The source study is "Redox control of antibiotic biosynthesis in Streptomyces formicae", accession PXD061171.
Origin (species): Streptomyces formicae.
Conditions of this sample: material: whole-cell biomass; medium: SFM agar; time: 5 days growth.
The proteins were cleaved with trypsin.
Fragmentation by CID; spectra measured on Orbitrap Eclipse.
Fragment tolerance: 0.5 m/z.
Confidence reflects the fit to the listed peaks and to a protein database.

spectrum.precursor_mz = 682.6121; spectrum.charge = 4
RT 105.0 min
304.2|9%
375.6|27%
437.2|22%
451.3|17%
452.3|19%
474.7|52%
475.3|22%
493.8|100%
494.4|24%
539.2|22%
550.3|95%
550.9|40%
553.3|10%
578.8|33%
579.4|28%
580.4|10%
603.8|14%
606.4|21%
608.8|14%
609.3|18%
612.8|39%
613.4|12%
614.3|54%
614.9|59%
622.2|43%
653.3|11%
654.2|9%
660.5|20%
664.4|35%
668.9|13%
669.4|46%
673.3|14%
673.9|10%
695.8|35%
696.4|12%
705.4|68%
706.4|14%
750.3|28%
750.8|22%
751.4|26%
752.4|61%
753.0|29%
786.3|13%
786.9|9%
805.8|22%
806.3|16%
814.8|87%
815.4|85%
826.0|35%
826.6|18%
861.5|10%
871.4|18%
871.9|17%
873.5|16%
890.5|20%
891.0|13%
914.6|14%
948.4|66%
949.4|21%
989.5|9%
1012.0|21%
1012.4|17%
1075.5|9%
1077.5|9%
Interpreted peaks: y2 304.2, y6++ 375.6, y8++ 474.7, b3 606.4, y10++ 612.8, y5 653.3, y11++ 669.4, b11++ 695.8, b4 705.4, b4 13C 706.4, y6 750.3, y12++ 750.8, b12++ 752.4, y13++ 786.3, y14++ 814.8, b13++ 826.0, y15++ 871.4, b6 873.5, b14++ 890.5, y8 948.4, y8 13C 949.4, b16++ 989.5, y18++ 1012.0, y9 1077.5
Likeliest peptide: [TMTpro]-ATEVPAILGAYLFEPTPYADER
Assignment confidence: 0.99
Molecular formula: C120[13C]7H192N26[15N]2O38
Calculated monoisotopic mass: 2726.4128 Da
Error: +2.4 ppm
Share of listed intensity explained: 42%
Bond coverage: 14 of 21
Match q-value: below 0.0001